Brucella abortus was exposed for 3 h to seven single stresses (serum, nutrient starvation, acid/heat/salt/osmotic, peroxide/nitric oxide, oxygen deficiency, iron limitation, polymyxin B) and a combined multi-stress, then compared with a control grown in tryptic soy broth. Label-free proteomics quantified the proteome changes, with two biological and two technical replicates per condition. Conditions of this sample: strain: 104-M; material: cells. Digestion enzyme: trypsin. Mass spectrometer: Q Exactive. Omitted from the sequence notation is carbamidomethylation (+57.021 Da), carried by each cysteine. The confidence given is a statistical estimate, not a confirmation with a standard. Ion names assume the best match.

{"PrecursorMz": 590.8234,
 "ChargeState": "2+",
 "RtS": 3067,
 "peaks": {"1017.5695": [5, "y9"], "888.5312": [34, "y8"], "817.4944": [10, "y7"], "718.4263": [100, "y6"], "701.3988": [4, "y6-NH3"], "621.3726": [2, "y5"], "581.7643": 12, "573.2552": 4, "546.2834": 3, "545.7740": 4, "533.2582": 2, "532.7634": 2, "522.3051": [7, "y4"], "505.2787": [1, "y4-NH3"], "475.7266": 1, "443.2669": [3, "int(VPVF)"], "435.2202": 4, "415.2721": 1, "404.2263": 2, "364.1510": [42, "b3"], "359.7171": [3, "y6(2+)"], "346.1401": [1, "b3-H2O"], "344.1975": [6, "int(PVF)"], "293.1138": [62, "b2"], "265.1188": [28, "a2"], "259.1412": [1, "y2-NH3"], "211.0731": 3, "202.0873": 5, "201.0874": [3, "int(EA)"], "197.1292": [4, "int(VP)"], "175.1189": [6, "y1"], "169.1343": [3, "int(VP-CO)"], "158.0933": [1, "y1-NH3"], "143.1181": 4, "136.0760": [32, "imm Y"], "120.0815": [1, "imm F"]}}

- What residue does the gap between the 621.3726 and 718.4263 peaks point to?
  gap=97.0537; residue=proline (P); residue mass=97.0528

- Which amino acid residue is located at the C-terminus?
  That is arginine (R).

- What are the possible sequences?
  YEAVPVFVTR
Est. probability: 99%